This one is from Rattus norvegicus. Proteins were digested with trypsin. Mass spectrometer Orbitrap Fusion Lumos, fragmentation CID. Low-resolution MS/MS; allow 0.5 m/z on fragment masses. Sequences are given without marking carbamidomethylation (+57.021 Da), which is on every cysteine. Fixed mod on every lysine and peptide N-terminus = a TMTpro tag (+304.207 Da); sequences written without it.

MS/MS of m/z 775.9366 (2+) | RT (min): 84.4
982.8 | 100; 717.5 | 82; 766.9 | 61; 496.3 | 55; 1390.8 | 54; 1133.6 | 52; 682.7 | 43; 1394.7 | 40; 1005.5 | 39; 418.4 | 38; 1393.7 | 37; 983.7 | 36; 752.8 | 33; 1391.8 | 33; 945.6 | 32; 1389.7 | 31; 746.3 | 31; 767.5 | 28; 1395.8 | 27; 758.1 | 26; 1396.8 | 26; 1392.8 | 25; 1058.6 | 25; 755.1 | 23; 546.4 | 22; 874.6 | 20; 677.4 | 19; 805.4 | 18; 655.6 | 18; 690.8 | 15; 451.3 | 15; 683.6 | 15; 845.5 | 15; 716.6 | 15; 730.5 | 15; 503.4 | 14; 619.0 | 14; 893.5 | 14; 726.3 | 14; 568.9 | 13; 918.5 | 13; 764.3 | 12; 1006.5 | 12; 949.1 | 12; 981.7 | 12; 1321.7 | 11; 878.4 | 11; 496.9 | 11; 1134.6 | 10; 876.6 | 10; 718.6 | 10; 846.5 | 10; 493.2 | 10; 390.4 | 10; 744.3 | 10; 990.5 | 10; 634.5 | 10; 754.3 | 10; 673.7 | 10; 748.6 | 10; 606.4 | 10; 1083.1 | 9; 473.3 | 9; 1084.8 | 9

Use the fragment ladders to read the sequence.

Precursor m/z 775.9366 at 2+ works out to 1549.859 Da neutral mass.

The y ladder begins at 19.018 (water plus a proton) and is read from the C-terminus:
y? 493.2: +474.2 = residues left unassigned
y? 606.4: +113.2 = L/I
y? 677.4: +71.0 = A
y? 805.4: +128.0 = Q
y? 918.5: +113.1 = L/I
y? 1005.5: +87.0 = S
y? 1133.6: +128.1 = Q
From the final y ion to the full peptide (MH+): 417.3 = L/I with the terminal +304.21

b ladder as read from the N-terminus, with a proton (1.007) as the base:
b1 418.4: +417.4 = L/I with the terminal +304.21
b2 546.4: +128.0 = Q
b? 874.6: +328.2 = residues left unassigned
b? 945.6: +71.0 = A
b? 1058.6: +113.0 = L/I
Delta (MH+ - H2O - last b): 474.3 = residues left unassigned

Sequence with mass gaps: LQSLQAL{474.2}. L stands for leucine or isoleucine, which have the same mass.

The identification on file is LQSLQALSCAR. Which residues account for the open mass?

474.2 Da is SC[Carbamidomethyl]AR, whose residues add up to 474.201.
Total: 1549.857 Da calculated, 1549.859 Da from the precursor.

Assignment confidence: 99%
Assigned peaks: 390.4 a1 | 418.4 b1 | 493.2 y4 | 503.4 y9^2+ | 546.4 b2 | 606.4 y5 | 677.4 y6 | 766.9 precursor-18^2+ | 805.4 y7 | 874.6 b5 | 918.5 y8 | 945.6 b6 | 1005.5 y9 | 1006.5 y9 13C | 1058.6 b7 | 1133.6 y10 | 1134.6 y10 13C